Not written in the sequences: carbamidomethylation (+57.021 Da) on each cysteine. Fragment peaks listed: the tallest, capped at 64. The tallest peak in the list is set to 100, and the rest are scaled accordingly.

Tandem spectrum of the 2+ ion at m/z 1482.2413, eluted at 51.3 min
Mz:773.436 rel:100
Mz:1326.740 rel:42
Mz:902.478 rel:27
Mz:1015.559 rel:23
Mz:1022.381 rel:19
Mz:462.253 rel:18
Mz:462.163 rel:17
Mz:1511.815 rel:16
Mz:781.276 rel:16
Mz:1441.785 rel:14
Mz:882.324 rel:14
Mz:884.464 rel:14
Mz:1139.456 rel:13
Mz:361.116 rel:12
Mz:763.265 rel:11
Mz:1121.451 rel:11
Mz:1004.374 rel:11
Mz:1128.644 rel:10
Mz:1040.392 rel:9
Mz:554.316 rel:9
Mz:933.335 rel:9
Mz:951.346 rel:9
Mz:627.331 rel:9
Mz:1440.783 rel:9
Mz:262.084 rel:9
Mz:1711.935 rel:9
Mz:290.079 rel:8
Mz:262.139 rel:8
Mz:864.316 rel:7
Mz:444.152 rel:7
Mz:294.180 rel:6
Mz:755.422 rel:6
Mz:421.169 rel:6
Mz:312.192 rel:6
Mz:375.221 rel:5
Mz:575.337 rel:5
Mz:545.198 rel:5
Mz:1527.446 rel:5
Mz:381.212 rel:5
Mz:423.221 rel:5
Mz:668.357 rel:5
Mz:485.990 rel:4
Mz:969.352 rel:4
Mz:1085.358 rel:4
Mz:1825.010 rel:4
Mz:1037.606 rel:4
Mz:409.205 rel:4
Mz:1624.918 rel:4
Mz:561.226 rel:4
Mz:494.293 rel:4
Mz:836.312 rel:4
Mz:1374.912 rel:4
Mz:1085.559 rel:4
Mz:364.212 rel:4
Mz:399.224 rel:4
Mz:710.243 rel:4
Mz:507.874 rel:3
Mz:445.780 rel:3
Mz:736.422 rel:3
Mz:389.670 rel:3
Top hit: DGFTCEATSAVISIANPTIIEPTLSLDK
How sure: almost certain
Chemical formula: C129H211N31O46S
Theoretical neutral mass: 2962.4845 Da
Bonds covered: 20 of 27
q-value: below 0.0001
Species: Flavobacterium johnsoniae
Measured neutral mass: 2962.468 Da
Order not fixed by the main ion series: D1-T4, C5-E6, P17-T18, P22-T23, D27-K28
Assigned peaks: 262.14 is y2 +DK | 375.22 is y3 +L | 462.25 is y4 +S | 575.34 is y5 +L | 773.44 is y7 +PT | 902.48 is y8 +E | 1015.56 is y9 +I | 1128.64 is y10 +I | 1326.74 is y12 +PT | 1440.78 is y13 +N | 1511.82 is y14 +A | 1624.92 is y15 +I | 1711.94 is y16 +S | 1825.01 is y17 +I | 421.17 is b4 | 710.24 is b6 +CE | 781.28 is b7 +A | 882.32 is b8 +T | 969.35 is b9 +S | 1040.39 is b10 +A | 1139.46 is b11 +V | 755.42 is y7-H2O | 884.46 is y8-H2O | 763.27 is b7-H2O | 864.32 is b8-H2O | 951.35 is b9-H2O | 1022.38 is b10-H2O | 1121.45 is b11-H2O | 262.08 is internal TC | 290.08 is internal CE | 294.18 is internal PTI-H2O | 312.19 is internal PTI | 361.12 is internal CEA | 399.22 is internal PTLS | 462.16 is internal TCEA | 554.32 is internal PTIIE | 627.33 is internal PTLSLD | 1441.79 is y13 13C

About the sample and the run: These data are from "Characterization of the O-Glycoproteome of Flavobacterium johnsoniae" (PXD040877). The sample material stems from Flavobacterium johnsoniae UW101. Sample details: strain: UW101; material: soluble fraction; extract: SDS-PAGE gel bands, trypsin digest. Digestion enzyme: trypsin. MS instrument: Orbitrap Fusion Lumos.